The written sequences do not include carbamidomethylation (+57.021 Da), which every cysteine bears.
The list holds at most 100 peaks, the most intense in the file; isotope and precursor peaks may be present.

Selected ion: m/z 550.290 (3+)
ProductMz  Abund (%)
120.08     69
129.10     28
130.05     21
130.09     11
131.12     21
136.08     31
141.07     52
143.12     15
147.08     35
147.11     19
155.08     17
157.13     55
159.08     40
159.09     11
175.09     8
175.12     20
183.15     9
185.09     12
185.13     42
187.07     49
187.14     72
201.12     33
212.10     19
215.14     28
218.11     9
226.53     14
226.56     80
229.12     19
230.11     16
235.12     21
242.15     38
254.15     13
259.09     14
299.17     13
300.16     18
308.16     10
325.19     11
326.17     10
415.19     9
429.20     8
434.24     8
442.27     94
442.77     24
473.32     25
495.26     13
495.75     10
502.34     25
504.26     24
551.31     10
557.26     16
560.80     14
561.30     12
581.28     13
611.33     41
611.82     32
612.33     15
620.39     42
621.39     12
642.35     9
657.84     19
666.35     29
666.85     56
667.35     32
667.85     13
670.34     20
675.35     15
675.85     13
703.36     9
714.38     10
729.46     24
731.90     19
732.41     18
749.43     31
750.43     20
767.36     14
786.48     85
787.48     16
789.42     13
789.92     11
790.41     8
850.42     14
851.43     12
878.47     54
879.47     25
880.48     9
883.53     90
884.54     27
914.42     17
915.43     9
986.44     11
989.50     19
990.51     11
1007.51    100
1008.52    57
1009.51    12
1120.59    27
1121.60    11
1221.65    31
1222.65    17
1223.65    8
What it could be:
#1 ADLQTIEEEFGRLK, 99%
Modified residues: none
Chemical formula: C72H117N19O25
Calculated mass: 1647.8468 Da
Backbone bonds with an ion: 11 of 13
Species: Fervidobacterium pennivorans
Precursor neutral mass: 1647.848 Da
Assignments:
imm. F 120.08
y1-H2O 129.10
y1-NH3 130.09
y1 147.11
a2 159.08
b2 187.07
b3 300.16
y4 473.32
y8-H2O^2 495.26
y8^2 504.26
y9^2 560.80
y9^2 13C 561.30
y10^2 611.33
y10^2 13C 611.82
y5 620.39
y5 13C 621.39
b6 642.35
y11-H2O^2 666.35
y11-NH3^2 666.85
y11-NH3^2 13C 667.35
y11-NH3^2 13C2 667.85
y11^2 675.35
y11^2 13C 675.85
y12^2 731.90
y6 749.43
y6 13C 750.43
y13^2 789.42
y13^2 13C 789.92
y7 878.47
y7 13C 879.47
y7 13C2 880.48
y8-H2O 989.50
y8-H2O 13C 990.51
y8 1007.51
y8 13C 1008.52
y9 1120.59
y10 1221.65
y10 13C 1222.65
y10 13C2 1223.65

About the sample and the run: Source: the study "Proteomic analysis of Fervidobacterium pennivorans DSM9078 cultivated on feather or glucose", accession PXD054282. Sample species: Fervidobacterium pennivorans DSM 9078. The peptides result from digestion with trypsin. Acquired on Orbitrap Exploris 480.